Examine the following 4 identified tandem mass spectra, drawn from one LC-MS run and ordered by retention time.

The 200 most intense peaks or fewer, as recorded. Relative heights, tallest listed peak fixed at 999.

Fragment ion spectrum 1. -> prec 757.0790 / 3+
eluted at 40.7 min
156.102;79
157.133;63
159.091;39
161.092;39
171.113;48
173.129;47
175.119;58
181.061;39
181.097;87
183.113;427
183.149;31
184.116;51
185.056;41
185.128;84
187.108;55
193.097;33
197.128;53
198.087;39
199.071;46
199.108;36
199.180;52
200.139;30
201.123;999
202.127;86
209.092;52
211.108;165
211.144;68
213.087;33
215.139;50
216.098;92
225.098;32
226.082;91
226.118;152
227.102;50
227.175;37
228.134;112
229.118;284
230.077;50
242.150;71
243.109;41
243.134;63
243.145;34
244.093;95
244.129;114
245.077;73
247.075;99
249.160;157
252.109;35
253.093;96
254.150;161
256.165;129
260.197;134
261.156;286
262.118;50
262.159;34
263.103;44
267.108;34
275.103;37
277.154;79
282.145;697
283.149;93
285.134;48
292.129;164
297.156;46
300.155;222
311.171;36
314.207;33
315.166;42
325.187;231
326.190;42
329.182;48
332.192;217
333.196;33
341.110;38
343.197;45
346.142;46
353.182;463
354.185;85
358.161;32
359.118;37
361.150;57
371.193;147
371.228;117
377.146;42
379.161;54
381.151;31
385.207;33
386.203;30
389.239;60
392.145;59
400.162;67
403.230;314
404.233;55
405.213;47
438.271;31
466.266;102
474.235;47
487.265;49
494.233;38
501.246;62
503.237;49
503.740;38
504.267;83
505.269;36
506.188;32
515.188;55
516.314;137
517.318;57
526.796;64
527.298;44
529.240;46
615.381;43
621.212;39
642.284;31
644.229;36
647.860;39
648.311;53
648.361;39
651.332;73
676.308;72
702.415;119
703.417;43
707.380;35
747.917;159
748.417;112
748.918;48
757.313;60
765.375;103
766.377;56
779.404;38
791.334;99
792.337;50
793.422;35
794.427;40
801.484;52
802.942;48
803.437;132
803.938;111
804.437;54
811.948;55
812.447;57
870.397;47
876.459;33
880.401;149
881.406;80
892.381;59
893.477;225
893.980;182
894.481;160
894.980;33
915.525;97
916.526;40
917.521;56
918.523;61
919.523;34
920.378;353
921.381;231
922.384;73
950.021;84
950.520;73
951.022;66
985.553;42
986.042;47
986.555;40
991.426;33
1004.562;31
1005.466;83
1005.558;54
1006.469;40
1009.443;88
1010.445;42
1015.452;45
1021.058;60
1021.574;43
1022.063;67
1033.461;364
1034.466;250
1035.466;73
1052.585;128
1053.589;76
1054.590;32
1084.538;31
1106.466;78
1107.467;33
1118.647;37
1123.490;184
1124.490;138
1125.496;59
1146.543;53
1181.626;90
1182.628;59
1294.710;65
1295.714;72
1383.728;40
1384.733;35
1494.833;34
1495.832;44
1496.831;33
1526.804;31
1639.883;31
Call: EVAALYQSLLEHNVSVIAANK - near certain
Assigned peaks:
- internal AL-CO, 157.133
- internal VA, 171.113
- internal AL, 185.128
- internal VS, 187.108
- internal QS-H2O, 198.087
- internal LL-CO, 199.180
- a2, 201.123
- a2 iso1, 202.127
- b2-H2O, 211.108
- internal LE-CO, 215.139
- internal QS, 216.098
- internal LL, 227.175
- b2, 229.118
- internal VAA, 242.150
- internal LE, 243.134
- y2-H2O, 243.145
- y2-NH3, 244.129
- internal LY-CO, 249.160
- internal HN, 252.109
- internal AAL, 256.165
- y2, 261.156
- y2 iso1, 262.159
- internal EH, 267.108
- internal LY, 277.154
- b3-H2O, 282.145
- b3-H2O iso1, 283.149
- internal YQ, 292.129
- b3, 300.155
- internal QSL-H2O, 311.171
- internal SLL, 314.207
- y3-NH3, 315.166
- internal QSL, 329.182
- y3, 332.192
- y3 iso1, 333.196
- y7-NH3 2+, 343.197
- b4-H2O, 353.182
- b4-H2O iso1, 354.185
- internal YQS-H2O, 361.150
- b4, 371.193
- internal SVIA, 371.228
- internal YQS, 379.161
- internal EHN, 381.151
- y4-NH3, 386.203
- y4, 403.230
- y4 iso1, 404.233
- internal LYQ, 405.213
- b5-H2O, 466.266
- internal LEHN, 494.233
- y5, 516.314
- y5 iso1, 517.318
- y10 2+, 526.796
- y10 2+ iso1, 527.298
- y6, 615.381
- y12 2+, 647.860
- y12 2+ iso1, 648.361
- y7, 702.415
- y7 iso1, 703.417
- y14 2+, 747.917
- y14 2+ iso1, 748.417
- y14 2+ iso2, 748.918
- y8, 801.484
- y15-H2O 2+, 802.942
- y15-NH3 2+, 803.437
- y15-NH3 2+ iso1, 803.938
- y15-NH3 2+ iso2, 804.437
- y15 2+, 811.948
- y15 2+ iso1, 812.447
- y16 2+, 893.477
- y16 2+ iso1, 893.980
- y16 2+ iso2, 894.481
- y16 2+ iso3, 894.980
- y9, 915.525
- y9 iso1, 916.526
- y17 2+, 950.021
- y17 2+ iso1, 950.520
- y17 2+ iso2, 951.022
- y19 2+, 1021.058
- y10, 1052.585
- y10 iso1, 1053.589
- y10 iso2, 1054.590
- y11, 1181.626
- y11 iso1, 1182.628
- y12, 1294.710
- y12 iso1, 1295.714
- y14, 1494.833
- y14 iso1, 1495.832
- y14 iso2, 1496.831

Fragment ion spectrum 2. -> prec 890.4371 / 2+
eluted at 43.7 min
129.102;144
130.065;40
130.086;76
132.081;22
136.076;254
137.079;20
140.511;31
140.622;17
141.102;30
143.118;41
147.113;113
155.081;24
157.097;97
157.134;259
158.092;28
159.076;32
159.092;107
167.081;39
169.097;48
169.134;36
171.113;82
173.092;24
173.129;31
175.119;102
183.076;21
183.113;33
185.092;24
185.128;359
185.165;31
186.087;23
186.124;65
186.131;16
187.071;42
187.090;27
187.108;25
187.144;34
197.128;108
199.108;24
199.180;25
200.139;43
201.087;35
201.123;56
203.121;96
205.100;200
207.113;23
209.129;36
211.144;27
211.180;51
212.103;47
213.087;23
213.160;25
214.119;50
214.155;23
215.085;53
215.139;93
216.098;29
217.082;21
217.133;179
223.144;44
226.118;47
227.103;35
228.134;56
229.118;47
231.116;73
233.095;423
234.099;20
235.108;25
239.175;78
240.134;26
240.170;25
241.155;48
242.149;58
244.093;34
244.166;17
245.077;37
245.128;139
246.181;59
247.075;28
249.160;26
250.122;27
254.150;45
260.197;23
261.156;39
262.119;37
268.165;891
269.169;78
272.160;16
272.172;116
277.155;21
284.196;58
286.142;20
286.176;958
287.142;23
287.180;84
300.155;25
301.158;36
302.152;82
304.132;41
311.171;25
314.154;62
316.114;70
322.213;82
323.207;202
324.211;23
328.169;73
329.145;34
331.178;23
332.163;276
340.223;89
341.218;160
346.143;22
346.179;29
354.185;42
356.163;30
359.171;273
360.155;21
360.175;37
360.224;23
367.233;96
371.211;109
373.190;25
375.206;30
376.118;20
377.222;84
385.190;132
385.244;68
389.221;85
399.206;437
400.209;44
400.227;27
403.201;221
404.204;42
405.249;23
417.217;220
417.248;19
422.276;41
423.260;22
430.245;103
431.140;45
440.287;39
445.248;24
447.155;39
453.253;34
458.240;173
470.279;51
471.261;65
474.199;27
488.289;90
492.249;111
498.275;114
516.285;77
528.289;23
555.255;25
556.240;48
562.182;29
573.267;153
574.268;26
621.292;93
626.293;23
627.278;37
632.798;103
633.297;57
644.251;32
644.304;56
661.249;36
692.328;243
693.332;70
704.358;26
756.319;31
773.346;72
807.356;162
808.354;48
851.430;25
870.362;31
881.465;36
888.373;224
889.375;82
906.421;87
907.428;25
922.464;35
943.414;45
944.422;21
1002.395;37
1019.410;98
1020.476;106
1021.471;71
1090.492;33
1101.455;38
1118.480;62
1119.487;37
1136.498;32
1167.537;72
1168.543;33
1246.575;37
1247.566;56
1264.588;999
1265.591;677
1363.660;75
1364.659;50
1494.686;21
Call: ALTMVPFNVDAEDMVK - near certain
Assigned peaks:
- y1-H2O, 129.102
- y1-NH3, 130.086
- y1, 147.113
- a2, 157.134
- internal DA-CO, 159.076
- internal VP-CO, 169.134
- internal AE-CO, 173.092
- internal AE-H2O, 183.076
- b2, 185.128
- internal NV-CO, 186.124
- internal DA, 187.071
- internal LT-CO, 187.144
- internal VP, 197.128
- internal AE, 201.087
- internal MV-CO, 203.121
- internal TM-CO, 205.100
- internal NV, 214.119
- internal TM-H2O, 215.085
- internal LT, 215.139
- internal ED-CO, 217.082
- internal PF-CO, 217.133
- internal MV, 231.116
- internal TM, 233.095
- internal TM iso1, 234.099
- internal ED, 245.077
- internal PF, 245.128
- y2, 246.181
- internal DM, 247.075
- internal FN, 262.119
- b3-H2O, 268.165
- b3-H2O iso1, 269.169
- internal VDA, 286.142
- b3, 286.176
- b3 iso1, 287.180
- internal TMV-H2O, 314.154
- internal DAE, 316.114
- internal MVP, 328.169
- internal NVD, 329.145
- internal TMV, 332.163
- internal DMV, 346.143
- internal LTM, 346.179
- internal PFN, 359.171
- internal PFN iso1, 360.175
- internal EDM, 376.118
- y3, 377.222
- a4, 389.221
- b4-H2O, 399.206
- b4-H2O iso1, 400.209
- b4, 417.217
- internal DAED, 431.140
- internal LTMV, 445.248
- internal AEDM, 447.155
- internal VPFN, 458.240
- a5, 488.289
- y4, 492.249
- b5-H2O, 498.275
- b5, 516.285
- internal PFNVD, 573.267
- internal PFNVD iso1, 574.268
- y5, 621.292
- y11 2+, 632.798
- y11 2+ iso1, 633.297
- internal PFNVDA, 644.304
- y6, 692.328
- y6 iso1, 693.332
- y7, 807.356
- y7 iso1, 808.354
- y8, 906.421
- y8 iso1, 907.428
- y9, 1020.476
- y9 iso1, 1021.471
- y10, 1167.537
- y10 iso1, 1168.543
- y11-H2O, 1246.575
- y11-NH3, 1247.566
- y11, 1264.588
- y11 iso1, 1265.591
- y12, 1363.660
- y12 iso1, 1364.659
- y13, 1494.686

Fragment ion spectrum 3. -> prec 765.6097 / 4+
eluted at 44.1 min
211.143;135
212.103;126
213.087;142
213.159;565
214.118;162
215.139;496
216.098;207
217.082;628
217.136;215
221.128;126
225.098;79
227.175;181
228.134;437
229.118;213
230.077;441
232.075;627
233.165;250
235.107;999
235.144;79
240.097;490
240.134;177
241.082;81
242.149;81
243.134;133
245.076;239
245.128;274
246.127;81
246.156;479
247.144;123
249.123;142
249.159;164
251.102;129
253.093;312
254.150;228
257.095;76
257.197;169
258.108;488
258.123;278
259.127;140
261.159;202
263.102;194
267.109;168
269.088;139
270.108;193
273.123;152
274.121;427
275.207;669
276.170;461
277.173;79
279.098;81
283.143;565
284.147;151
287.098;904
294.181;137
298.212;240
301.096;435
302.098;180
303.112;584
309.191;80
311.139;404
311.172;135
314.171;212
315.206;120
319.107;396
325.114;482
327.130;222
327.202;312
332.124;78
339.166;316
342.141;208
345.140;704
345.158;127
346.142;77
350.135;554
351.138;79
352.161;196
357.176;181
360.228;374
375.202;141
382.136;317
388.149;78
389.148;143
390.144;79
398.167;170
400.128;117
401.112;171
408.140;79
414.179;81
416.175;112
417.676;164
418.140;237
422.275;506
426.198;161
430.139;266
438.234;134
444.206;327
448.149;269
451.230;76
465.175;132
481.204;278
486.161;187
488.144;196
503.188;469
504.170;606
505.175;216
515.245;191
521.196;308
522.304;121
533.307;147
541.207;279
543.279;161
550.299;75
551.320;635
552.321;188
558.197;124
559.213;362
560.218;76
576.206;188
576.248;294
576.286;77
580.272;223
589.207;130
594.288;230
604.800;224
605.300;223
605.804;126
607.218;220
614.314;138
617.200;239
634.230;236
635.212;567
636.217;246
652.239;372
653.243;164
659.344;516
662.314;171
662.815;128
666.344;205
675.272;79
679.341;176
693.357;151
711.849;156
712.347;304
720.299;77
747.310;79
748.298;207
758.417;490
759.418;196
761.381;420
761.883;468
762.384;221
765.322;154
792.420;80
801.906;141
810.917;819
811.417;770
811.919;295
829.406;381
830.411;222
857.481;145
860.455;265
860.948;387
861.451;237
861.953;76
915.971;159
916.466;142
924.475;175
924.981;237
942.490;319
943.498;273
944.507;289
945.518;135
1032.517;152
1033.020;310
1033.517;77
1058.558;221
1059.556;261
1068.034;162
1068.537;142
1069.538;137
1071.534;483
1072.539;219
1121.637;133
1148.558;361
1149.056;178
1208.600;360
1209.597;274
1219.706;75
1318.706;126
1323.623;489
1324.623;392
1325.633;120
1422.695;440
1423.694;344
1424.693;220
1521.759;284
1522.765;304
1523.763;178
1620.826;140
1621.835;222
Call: SFDNGMIC(+57.02)ASEQVVVVDHEIYDEFKK - near certain
Assigned peaks:
- b2, 235.107
- y2-H2O, 257.197
- y2, 275.207
- internal DNG, 287.098
- internal VVV, 298.212
- internal C(+57.02)AS-H2O, 301.096
- internal C(+57.02)AS-H2O iso1, 302.098
- internal NGM, 303.112
- internal VVD, 314.171
- internal C(+57.02)AS, 319.107
- internal SEQ-H2O, 327.130
- internal QVV, 327.202
- b3-H2O, 332.124
- internal EQV-H2O, 339.166
- internal SEQ, 345.140
- internal IC(+57.02)A, 345.158
- internal SEQ iso1, 346.142
- b3, 350.135
- b3 iso1, 351.138
- internal VDH, 352.161
- internal EQV, 357.176
- internal DHE, 382.136
- internal YDE, 408.140
- internal ASEQ, 416.175
- internal DNGM, 418.140
- y3, 422.275
- internal SEQV, 444.206
- internal C(+57.02)ASE, 448.149
- internal VVDH, 451.230
- internal VDHE, 481.204
- b5-H2O, 503.188
- b5-NH3, 504.170
- b5-NH3 iso1, 505.175
- b5, 521.196
- y4-H2O, 533.307
- y4, 551.320
- y4 iso1, 552.321
- y9 2+, 604.800
- y9 2+ iso1, 605.300
- y9 2+ iso2, 605.804
- b6-H2O, 634.230
- b6-NH3, 635.212
- b6-NH3 iso1, 636.217
- b6, 652.239
- b6 iso1, 653.243
- y10 2+, 662.314
- y10 2+ iso1, 662.815
- y5, 666.344
- y11 2+, 711.849
- b7-H2O, 747.310
- b7-NH3, 748.298
- y12 2+, 761.381
- y12 2+ iso1, 761.883
- y12 2+ iso2, 762.384
- y13-H2O 2+, 801.906
- y13 2+, 810.917
- y13 2+ iso1, 811.417
- y13 2+ iso2, 811.919
- y6, 829.406
- y6 iso1, 830.411
- y14 2+, 860.455
- y15-NH3 2+, 915.971
- y15-NH3 2+ iso1, 916.466
- y15 2+, 924.475
- y15 2+ iso1, 924.981
- y7, 942.490
- y7 iso1, 943.498
- y7 iso2, 944.507
- y7 iso3, 945.518
- y17 2+, 1032.517
- y17 2+ iso1, 1033.020
- y17 2+ iso2, 1033.517
- y18 2+, 1068.034
- y18 2+ iso1, 1068.537
- y8, 1071.534
- y8 iso1, 1072.539
- y9, 1208.600
- y9 iso1, 1209.597
- y10, 1323.623
- y10 iso1, 1324.623
- y10 iso2, 1325.633
- y11, 1422.695
- y11 iso1, 1423.694
- y11 iso2, 1424.693
- y12, 1521.759
- y12 iso1, 1522.765
- y12 iso2, 1523.763
- y13, 1620.826
- y13 iso1, 1621.835

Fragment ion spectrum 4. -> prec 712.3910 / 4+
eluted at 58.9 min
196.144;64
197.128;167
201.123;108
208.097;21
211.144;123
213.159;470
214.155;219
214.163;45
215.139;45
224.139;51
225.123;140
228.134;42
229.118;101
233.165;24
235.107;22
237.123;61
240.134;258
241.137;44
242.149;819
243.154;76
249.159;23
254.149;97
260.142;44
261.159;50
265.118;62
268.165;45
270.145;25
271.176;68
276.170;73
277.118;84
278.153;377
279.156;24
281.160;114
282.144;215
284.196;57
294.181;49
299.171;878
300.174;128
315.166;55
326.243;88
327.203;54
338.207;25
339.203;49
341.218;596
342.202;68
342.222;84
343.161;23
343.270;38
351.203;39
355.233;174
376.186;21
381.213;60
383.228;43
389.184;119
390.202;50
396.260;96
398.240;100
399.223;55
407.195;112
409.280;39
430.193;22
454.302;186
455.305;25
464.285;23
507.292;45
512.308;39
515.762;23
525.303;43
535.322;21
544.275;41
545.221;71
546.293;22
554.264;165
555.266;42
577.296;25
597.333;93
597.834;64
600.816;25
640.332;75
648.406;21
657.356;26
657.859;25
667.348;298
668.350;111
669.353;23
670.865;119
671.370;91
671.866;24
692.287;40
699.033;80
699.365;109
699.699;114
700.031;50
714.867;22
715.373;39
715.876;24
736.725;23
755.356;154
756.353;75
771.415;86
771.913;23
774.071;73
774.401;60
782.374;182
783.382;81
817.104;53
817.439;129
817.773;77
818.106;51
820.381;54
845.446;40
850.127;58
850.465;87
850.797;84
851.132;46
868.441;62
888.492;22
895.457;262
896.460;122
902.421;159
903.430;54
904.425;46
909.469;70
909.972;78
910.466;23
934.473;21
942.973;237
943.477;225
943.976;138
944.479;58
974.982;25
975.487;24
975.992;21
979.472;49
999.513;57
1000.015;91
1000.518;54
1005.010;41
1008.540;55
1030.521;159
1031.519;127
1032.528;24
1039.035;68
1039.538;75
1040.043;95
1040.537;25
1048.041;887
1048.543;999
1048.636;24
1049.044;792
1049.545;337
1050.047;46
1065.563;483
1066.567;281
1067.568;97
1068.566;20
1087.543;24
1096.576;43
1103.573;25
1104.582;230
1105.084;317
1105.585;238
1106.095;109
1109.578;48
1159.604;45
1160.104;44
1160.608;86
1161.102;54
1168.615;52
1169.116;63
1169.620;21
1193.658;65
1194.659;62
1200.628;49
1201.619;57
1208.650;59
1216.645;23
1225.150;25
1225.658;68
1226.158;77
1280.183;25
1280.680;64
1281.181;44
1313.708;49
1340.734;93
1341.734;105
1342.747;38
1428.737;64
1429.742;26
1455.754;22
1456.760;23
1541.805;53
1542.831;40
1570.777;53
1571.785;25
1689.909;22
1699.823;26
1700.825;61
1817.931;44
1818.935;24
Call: NAIVIQLPIGKEDDFKGIIDLFEMK - near certain
Assigned peaks:
- internal ID-CO, 201.123
- internal LP, 211.144
- internal IV, 213.159
- internal IQ-CO, 214.155
- internal IV iso1, 214.163
- internal ID, 229.118
- internal LF-CO, 233.165
- internal IQ, 242.149
- internal IQ iso1, 243.154
- y2-H2O, 260.142
- internal LF, 261.159
- internal PIG, 268.165
- a3, 271.176
- internal FK, 276.170
- internal FE, 277.118
- y2, 278.153
- y2 iso1, 279.156
- b3-H2O, 281.160
- b3-NH3, 282.144
- internal AIV, 284.196
- b3, 299.171
- b3 iso1, 300.174
- internal GKE, 315.166
- internal IVI, 326.243
- internal QLP, 339.203
- internal VIQ, 341.218
- internal IID, 342.202
- internal VIQ iso1, 342.222
- internal IQL, 355.233
- internal DLF, 376.186
- b4-NH3, 381.213
- y3-H2O, 389.184
- internal LFE, 390.202
- internal PIGK, 396.260
- b4, 398.240
- internal GIID, 399.223
- y3, 407.195
- internal GKED, 430.193
- internal IVIQ, 454.302
- internal IVIQ iso1, 455.305
- internal PIGKE, 525.303
- y4, 554.264
- y4 iso1, 555.266
- y10 2+, 597.333
- y10 2+ iso1, 597.834
- internal PIGKED, 640.332
- y5, 667.348
- y5 iso1, 668.350
- y5 iso2, 669.353
- y11 2+, 670.865
- y11 2+ iso1, 671.370
- y11 2+ iso2, 671.866
- y18 3+, 699.033
- y18 3+ iso1, 699.365
- y18 3+ iso2, 699.699
- y18 3+ iso3, 700.031
- y19 3+, 736.725
- y6, 782.374
- y6 iso1, 783.382
- y21 3+, 817.104
- y21 3+ iso1, 817.439
- y21 3+ iso2, 817.773
- y21 3+ iso3, 818.106
- y22 3+, 850.127
- y22 3+ iso1, 850.465
- y22 3+ iso2, 850.797
- y22 3+ iso3, 851.132
- y7, 895.457
- y7 iso1, 896.460
- y16 2+, 942.973
- y16 2+ iso1, 943.477
- y16 2+ iso2, 943.976
- y16 2+ iso3, 944.479
- y17 2+, 999.513
- y17 2+ iso1, 1000.015
- y17 2+ iso2, 1000.518
- y8, 1008.540
- y18-H2O 2+, 1039.035
- y18-H2O 2+ iso1, 1039.538
- y18-H2O 2+ iso2, 1040.043
- y18-H2O 2+ iso3, 1040.537
- y18 2+, 1048.041
- y18 2+ iso1, 1048.543
- y18 2+ iso2, 1049.044
- y18 2+ iso3, 1049.545
- y9, 1065.563
- y9 iso1, 1066.567
- y9 iso2, 1067.568
- y9 iso3, 1068.566
- y19 2+, 1104.582
- y19 2+ iso1, 1105.084
- y19 2+ iso2, 1105.585
- y19 2+ iso3, 1106.095
- y20-H2O 2+, 1159.604
- y20-H2O 2+ iso1, 1160.104
- y20-H2O 2+ iso2, 1160.608
- y20-H2O 2+ iso3, 1161.102
- y20 2+, 1168.615
- y20 2+ iso1, 1169.116
- y20 2+ iso2, 1169.620
- y10, 1193.658
- y10 iso1, 1194.659
- y21-NH3 2+, 1216.645
- y21 2+, 1225.150
- y21 2+ iso1, 1225.658
- y21 2+ iso2, 1226.158
- y11, 1340.734
- y11 iso1, 1341.734
- y11 iso2, 1342.747
- y12, 1455.754
- y12 iso1, 1456.760
- y13, 1570.777
- y13 iso1, 1571.785
- y14, 1699.823

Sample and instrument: Protein cleavage by trypsin. Run on Q Exactive, fragmented with HCD.